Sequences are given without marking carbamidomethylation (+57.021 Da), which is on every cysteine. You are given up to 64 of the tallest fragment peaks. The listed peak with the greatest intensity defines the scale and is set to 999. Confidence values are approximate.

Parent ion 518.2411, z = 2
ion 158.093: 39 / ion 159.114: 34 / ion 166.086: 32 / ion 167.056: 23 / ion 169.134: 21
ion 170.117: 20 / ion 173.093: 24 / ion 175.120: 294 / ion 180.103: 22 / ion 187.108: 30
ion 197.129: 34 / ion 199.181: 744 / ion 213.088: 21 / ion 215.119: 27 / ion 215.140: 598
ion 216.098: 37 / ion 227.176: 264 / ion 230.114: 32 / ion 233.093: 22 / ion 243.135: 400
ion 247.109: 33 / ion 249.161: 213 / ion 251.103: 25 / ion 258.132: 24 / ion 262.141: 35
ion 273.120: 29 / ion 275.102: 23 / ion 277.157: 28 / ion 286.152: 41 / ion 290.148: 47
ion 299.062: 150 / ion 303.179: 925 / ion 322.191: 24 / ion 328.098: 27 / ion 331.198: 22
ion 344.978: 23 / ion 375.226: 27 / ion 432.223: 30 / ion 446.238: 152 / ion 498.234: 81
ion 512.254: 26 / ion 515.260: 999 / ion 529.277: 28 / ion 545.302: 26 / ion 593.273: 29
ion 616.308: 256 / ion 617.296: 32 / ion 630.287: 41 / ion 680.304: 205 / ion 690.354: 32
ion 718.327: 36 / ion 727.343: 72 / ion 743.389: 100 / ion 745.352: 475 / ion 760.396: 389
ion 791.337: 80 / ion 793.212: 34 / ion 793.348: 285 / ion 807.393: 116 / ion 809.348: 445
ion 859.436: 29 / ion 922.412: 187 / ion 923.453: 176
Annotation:
158.093  y1-17
175.120  y1
213.088  internal DP
215.140  a2
243.135  b2
258.132  y4^2+
286.152  y2-17
303.179  y2
498.234  y4-17
515.260  y4
630.287  y5
793.348  y6
Assignment: IEYDPDQR [0.98]
Molecular formula: C44H66N12O17
Monoisotopic mass: 1034.4669 Da
Explained intensity: 43%
Bond coverage: 5 of 7
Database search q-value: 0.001
Source protein: Heat shock protein Hsp90 (THAPSDRAFT_22766, B8C311)
Precursor neutral mass: 1034.468 Da
Stretches of unproven order: I1-E2, P5-D6
Probably mixed in: LLESM[Oxidation]GVDR, 2+, precursor 518.26. Ions: b2 227.176, y2 290.148, y4 446.238, y5 593.273, y6 680.304, y7 809.348

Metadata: The study asks how marine diatoms respond at the proteome level to scarce zinc and cobalt, and identifies two Zn/Co responsive proteins (ZCRP-A and ZCRP-B). In this dataset, Thalassiosira pseudonana cultures grown with added zinc (no cobalt) or with a range of added cobalt (no zinc) were analysed by label-free global proteomics. The sample: organism: Thalassiosira pseudonana; strain: CCMP1335; material: whole cells; treatment: cobalt added (no zinc); time: log phase; medium: EDTA-buffered trace metal seawater medium. Digestion of the proteins employed trypsin. Acquired on Q Exactive.